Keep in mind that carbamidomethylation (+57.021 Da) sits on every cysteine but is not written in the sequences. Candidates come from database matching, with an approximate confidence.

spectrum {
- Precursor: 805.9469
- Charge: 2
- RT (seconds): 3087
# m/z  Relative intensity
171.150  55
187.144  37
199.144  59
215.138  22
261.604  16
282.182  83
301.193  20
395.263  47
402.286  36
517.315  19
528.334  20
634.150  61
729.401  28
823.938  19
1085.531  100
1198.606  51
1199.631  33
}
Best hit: VVTIIGNANPDDKVR
Certainty: highly likely
PTMs: none
Chemical formula: C69H119N21O23
Precursor error: +0.3 ppm
Share of listed intensity explained: 76%
Bonds covered: 6 of 14
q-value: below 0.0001
Protein: DNA-directed RNA polymerase subunit beta (rpoB, Q97NQ7)
Order taken from the database: T3-I4, G6-N9, P10-D11, K13-R15
Peak assignments: 1085.531 y10 | 282.182 b3-H2O | 199.144 b2 | 171.150 a2 | 1198.606 y11 | 395.263 b4-H2O | 187.144 int. TI-CO | 402.286 y3 | 729.401 y6 | 215.138 int. TI | 517.315 y4

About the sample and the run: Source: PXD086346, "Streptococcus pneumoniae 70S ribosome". The sample was taken from Streptococcus pneumoniae TIGR4. Conditions of this sample: strain: TIGR4; material: purified 70S ribosome; extract: in-gel trypsin digest, three gel slices. Proteolytic enzyme: trypsin. MS used: Q Exactive HF.